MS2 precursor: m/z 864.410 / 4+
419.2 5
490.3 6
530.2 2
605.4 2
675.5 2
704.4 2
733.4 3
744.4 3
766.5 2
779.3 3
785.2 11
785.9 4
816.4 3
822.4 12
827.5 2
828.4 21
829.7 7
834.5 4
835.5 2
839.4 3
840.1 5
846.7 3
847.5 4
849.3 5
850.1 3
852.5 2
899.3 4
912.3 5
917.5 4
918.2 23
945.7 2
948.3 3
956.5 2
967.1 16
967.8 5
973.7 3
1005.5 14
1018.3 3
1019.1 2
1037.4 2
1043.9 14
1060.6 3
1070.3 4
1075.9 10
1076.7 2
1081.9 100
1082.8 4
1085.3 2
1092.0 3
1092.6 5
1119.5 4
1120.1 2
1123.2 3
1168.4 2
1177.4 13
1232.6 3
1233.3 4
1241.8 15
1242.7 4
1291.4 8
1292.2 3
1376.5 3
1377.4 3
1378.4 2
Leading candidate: VLNDDFGLVEGLM[Oxidation]TTIHAYTGDQNTQDAPHR[Label:13C(6)15N(4)]
Confidence: 99%
Could also be: -
PTMs: oxidation on M13 and a heavy SILAC label on R31
Theoretical neutral mass: 3453.6135 Da
Order taken from the database: V1-L2, G7-V9, G11-T15, I16-Q23, P29-R31
Peak identities: y29+++ 1081.9, y22+++ 828.4, y26+++ 967.1, y22++ 1241.8, y27+++ 1005.5, y28+++ 1043.9, y21++ 1177.4, y22-H2O+++ or y22-NH3+++ 822.4, y21+++ 785.2, y29-H2O+++ or y29-NH3+++ 1075.9, y4 490.3, y3 419.2, y16++ 917.5, y7 834.5, y7-H2O 816.4, b7-NH3 744.4, y8 948.3, y6 733.4, b9 973.7, y7 13C 835.5, y5 605.4, b6 704.4, b9-NH3 956.5

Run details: The specimen is from Staphylococcus aureus subsp. aureus str. Newman. Proteins were digested with trypsin. The technique used to fragment the peptides was CID. Low-resolution MS/MS; allow 0.5 m/z on fragment masses.